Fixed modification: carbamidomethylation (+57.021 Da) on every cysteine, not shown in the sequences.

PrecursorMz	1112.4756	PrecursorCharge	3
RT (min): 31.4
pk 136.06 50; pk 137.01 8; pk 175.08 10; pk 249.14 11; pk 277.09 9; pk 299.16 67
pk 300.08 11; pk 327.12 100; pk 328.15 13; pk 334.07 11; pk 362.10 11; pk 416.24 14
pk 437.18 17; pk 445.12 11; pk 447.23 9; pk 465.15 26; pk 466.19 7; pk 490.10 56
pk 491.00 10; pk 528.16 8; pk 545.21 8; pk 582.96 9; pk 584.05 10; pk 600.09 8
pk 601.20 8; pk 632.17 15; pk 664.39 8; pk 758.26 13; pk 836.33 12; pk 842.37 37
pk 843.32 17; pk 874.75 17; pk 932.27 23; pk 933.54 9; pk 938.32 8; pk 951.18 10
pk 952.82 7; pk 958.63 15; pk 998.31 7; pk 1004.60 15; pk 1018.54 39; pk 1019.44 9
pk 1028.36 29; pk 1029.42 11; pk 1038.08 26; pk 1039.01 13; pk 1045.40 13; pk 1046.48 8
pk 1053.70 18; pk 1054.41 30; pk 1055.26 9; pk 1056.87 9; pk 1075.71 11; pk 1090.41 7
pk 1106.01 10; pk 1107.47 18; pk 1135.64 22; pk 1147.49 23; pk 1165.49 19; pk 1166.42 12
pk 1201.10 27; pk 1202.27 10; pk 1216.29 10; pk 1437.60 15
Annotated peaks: 327.12 = b2, 299.16 = a2, 490.10 = b3, 136.06 = Imm-Y, 1018.54 = y17(2+), 842.37 = y7, 1054.41 = y18(2+), 1028.36 = y9, 1147.49 = y10-H2O, 932.27 = y15(2+), 1135.64 = y19(2+), 1165.49 = y10, 874.75 = y14(2+) or b14(2+), 843.32 = y7+i, 1004.60 = b16(2+), 632.17 = y5, 416.24 = y3, 1166.42 = y10+i, 1029.42 = y9+i, 491.00 = b3+i, 175.08 = y1, 545.21 = y4, 528.16 = y4-NH3
Assignment: YYYLGMDCYAGDDCLFYHGEPLSEQLR, probability 99%
Modifications: only the fixed ones
Calculated monoisotopic mass: 3334.4046 Da
Explained intensity: 57%
From protein: Protein suppressor of sable (su(sable), P22293)
Residues whose order the peaks leave open: L4-C8, G11-D12, D13-F16, G19-E20, P21-L22, Q25-L26

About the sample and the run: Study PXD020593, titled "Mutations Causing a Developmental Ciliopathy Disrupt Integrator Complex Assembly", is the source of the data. Species in the dataset: Drosophila melanogaster and Homo sapiens. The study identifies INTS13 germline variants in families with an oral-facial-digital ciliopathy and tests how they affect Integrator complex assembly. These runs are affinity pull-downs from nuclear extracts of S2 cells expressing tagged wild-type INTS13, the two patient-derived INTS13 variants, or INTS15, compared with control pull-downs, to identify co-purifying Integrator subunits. Conditions of this sample: strain: S2. Peptides were produced with trypsin as the protease. Data were collected on Orbitrap Fusion. Fragment masses are of low resolution, good to about 0.5 m/z.